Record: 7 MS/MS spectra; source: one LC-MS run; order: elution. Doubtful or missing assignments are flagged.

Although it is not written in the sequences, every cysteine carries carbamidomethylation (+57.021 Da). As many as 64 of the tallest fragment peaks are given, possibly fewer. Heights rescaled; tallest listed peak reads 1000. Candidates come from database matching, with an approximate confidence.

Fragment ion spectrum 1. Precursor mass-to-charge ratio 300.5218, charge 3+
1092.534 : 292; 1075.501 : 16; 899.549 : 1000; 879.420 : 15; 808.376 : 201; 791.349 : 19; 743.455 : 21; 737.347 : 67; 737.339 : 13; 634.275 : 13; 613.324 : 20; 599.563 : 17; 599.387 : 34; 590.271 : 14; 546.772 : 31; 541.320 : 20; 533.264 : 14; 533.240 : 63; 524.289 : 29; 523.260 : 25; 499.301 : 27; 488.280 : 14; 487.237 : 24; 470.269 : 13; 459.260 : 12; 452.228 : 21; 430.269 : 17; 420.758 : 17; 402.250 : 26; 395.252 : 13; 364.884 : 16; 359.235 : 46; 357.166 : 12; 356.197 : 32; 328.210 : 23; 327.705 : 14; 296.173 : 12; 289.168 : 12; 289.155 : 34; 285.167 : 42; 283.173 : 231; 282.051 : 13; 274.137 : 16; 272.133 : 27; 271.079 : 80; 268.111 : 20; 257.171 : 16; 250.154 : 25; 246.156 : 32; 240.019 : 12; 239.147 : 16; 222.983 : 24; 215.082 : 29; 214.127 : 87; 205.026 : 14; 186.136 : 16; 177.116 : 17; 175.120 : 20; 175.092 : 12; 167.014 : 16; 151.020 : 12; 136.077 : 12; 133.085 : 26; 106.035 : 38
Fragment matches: {"175.120": "y_1", "246.156": "y_2", "327.705": "b_5^2", "359.235": "y_3", "395.252": "b_3-NH3", "470.269": "y_4-H2O", "488.280": "y_4", "524.289": "b_4-NH3", "541.320": "b_4", "743.455": "y_6", "899.549": "prec"}
Candidate: RRVEIAR (0.90)
Elemental formula: C37H70N16O10; Precursor error: -2.8 ppm; Cleavages seen: 5 of 6

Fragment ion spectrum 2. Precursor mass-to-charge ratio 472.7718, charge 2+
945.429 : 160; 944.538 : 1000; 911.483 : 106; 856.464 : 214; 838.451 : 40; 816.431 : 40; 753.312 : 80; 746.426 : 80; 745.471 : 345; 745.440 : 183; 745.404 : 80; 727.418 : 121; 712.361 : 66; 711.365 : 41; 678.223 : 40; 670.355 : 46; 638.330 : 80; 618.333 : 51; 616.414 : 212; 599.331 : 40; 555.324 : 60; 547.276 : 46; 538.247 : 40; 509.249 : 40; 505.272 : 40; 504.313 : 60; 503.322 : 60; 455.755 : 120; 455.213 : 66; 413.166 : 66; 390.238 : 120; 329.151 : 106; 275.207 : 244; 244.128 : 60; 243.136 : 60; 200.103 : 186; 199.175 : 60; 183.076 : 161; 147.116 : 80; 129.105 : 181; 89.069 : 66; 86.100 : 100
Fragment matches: {"129.105": "y_1-H2O", "147.116": "y_1", "183.076": "b_2-NH3", "200.103": "b_2", "275.207": "y_2", "329.151": "b_3", "390.238": "y_3", "503.322": "y_4", "555.324": "b_5", "616.414": "y_5", "670.355": "b_6", "745.440": "y_6", "856.464": "y_7-NH3"}
Candidate: AQELIDKK (0.99)
Elemental formula: C41H73N11O14; Precursor error: -5.1 ppm; Cleavages seen: 6 of 7

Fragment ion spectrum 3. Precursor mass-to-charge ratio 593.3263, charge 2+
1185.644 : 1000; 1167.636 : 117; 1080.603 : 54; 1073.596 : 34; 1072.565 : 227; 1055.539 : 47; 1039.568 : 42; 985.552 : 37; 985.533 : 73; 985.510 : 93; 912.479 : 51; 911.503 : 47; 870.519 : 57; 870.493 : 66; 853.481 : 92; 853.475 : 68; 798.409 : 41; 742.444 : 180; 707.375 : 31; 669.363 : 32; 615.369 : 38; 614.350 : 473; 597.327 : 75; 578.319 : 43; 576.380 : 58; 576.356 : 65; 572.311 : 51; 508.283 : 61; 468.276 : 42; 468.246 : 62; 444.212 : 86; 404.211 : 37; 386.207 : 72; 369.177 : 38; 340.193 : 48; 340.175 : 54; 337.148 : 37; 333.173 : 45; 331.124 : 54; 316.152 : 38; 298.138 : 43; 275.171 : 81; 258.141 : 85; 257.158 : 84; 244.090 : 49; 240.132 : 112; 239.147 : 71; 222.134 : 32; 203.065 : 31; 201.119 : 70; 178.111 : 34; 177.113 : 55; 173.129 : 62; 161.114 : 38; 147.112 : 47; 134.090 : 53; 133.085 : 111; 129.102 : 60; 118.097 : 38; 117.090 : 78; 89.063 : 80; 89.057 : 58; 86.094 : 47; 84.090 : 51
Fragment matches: {"86.094": "imm L/I", "129.102": "y_1-H2O", "147.112": "y_1", "173.129": "a_2", "258.141": "y_2-NH3", "275.171": "y_2", "298.138": "b_3-H2O", "316.152": "b_3", "331.124": "internal-SDQ", "386.207": "y_3-H2O", "404.211": "y_3", "444.212": "b_4", "468.246": "internal-PLEQ", "572.311": "b_5", "597.327": "y_5-NH3", "614.350": "y_5", "669.363": "b_6", "742.444": "y_6", "853.475": "y_7-NH3", "870.493": "y_7", "985.533": "y_8", "1055.539": "y_9-NH3", "1072.565": "y_9", "1185.644": "prec"}
Candidate: LSDQKPLEQK (0.50) or LSDQKPIEQK (0.50)

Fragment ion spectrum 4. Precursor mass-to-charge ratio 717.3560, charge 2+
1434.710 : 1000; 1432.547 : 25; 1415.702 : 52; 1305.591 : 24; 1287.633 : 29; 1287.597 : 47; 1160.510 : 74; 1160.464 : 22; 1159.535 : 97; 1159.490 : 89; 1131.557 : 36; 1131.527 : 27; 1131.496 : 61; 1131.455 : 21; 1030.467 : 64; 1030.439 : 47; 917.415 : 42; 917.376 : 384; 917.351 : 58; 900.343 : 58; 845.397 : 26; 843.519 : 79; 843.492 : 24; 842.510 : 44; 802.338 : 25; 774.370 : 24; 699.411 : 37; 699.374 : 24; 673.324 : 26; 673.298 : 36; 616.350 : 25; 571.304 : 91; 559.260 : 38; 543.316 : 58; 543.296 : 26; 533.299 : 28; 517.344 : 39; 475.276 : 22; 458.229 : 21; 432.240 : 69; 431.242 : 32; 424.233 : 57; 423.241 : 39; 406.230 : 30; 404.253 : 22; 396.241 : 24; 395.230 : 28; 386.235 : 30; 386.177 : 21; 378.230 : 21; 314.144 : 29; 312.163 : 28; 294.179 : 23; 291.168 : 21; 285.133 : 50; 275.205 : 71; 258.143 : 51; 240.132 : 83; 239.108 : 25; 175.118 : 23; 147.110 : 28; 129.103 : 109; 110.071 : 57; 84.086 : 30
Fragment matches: {"129.103": "y_1-H2O", "147.110": "y_1", "275.205": "y_2", "386.235": "y_3-H2O", "404.253": "y_3", "517.344": "y_4", "559.260": "b_4", "673.298": "b_5", "802.338": "b_6", "900.343": "b_7-NH3", "917.376": "b_7", "1030.467": "b_8", "1131.496": "a_9", "1159.490": "b_9", "1287.597": "b_10"}
Candidate: RCIENEDIEKK (0.90)
Elemental formula: C58H100N18O22S; Precursor error: -0.4 ppm; Cleavages seen: 7 of 10

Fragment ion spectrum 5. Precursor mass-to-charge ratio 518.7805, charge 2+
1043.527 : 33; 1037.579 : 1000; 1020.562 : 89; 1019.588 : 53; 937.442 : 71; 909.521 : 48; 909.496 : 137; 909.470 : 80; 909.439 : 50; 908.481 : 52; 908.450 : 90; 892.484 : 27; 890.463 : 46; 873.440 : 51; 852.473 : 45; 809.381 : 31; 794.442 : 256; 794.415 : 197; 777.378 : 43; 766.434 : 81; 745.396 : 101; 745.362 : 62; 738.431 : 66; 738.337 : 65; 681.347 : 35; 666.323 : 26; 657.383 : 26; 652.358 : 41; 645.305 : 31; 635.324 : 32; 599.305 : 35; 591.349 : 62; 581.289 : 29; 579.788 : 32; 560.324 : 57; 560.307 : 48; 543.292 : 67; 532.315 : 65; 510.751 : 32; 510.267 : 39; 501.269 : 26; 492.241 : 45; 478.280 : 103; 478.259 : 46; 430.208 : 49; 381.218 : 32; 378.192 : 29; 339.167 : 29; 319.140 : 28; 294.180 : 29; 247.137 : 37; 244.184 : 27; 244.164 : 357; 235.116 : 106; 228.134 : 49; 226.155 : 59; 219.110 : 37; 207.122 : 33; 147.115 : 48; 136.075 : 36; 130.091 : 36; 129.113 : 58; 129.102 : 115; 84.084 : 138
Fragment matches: {"136.075": "imm Y", "147.115": "y_1", "510.267": "prec-NH3^2", "745.396": "y_6", "777.378": "b_6", "873.440": "b_7-NH3", "890.463": "b_7", "908.450": "y_7"}
Candidate: KYFNHSLK (0.90)
Elemental formula: C49H73N13O12; Precursor error: -3.6 ppm; Cleavages seen: 4 of 7
Probable co-eluting peptide: KGNFIPHPK/2 at m/z 519.29, with y_4 478.280, b_5 560.324, b_6 657.383, b_7 794.442

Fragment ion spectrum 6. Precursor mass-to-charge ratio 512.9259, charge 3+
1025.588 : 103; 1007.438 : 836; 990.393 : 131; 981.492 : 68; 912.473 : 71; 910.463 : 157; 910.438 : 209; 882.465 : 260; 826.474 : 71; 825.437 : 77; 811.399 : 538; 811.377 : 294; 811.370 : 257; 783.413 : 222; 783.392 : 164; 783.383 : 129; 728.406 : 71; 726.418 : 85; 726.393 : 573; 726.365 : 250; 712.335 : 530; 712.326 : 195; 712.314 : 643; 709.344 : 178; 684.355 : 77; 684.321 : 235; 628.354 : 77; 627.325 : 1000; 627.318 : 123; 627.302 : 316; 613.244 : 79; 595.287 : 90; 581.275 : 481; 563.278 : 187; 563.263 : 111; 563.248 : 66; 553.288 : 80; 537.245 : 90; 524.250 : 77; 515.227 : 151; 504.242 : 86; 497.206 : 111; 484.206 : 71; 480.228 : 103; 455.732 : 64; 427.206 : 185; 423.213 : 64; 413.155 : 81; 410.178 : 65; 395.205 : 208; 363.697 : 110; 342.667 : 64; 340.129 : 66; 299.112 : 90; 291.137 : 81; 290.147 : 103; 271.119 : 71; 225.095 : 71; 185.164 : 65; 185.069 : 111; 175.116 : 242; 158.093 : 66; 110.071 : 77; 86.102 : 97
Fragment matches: {"110.071": "imm H", "158.093": "y_1-NH3", "175.116": "y_1", "290.147": "y_2", "363.697": "y_6^2", "410.178": "y_3-NH3", "423.213": "b_3", "427.206": "y_3", "455.732": "b_8^2", "480.228": "b_4", "497.206": "y_4-NH3", "563.263": "b_5-H2O", "581.275": "b_5", "627.318": "y_5", "684.321": "a_6", "712.314": "b_6", "726.393": "y_6", "783.392": "a_7", "811.377": "b_7", "910.463": "b_8"}
Candidate: RHEGTMVVISHDR (0.99)
Elemental formula: C63H105N23O20S; Precursor error: -4.4 ppm; Cleavages seen: 9 of 12

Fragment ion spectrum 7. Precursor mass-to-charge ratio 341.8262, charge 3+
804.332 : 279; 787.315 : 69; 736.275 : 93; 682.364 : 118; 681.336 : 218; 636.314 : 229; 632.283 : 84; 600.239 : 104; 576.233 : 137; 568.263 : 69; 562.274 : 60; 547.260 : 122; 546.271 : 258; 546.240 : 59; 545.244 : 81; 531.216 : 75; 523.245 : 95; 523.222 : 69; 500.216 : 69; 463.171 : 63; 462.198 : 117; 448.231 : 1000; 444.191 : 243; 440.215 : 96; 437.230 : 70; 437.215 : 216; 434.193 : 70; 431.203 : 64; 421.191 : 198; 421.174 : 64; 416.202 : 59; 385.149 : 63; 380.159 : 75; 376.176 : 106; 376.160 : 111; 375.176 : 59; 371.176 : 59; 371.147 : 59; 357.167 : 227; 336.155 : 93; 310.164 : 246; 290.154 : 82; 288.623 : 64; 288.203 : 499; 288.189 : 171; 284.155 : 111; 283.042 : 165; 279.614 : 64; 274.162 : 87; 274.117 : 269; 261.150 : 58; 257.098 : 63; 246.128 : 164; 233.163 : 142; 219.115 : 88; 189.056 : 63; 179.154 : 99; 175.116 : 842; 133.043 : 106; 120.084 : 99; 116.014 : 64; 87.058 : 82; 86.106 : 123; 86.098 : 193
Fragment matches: {"86.098": "imm L/I", "133.043": "imm C(cam)", "175.116": "y_1", "246.128": "a_2", "274.117": "b_2", "288.203": "y_2", "336.155": "prec-NH3^3", "375.176": "b_3", "431.203": "y_3-NH3", "444.191": "b_4-H2O", "448.231": "y_3", "462.198": "b_4", "545.244": "y_4-NH3", "562.274": "y_4", "576.233": "b_5", "632.283": "y_5-NH3", "736.275": "b_6"}
Candidate: ICTSNCIR (0.99)
Elemental formula: C39H70N14O14S2; Precursor error: -6.8 ppm; Cleavages seen: 6 of 7

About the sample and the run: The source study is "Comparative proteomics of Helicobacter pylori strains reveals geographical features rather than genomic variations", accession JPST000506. Recorded for this sample: organism: Helicobacter pylori. Proteins were digested with trypsin.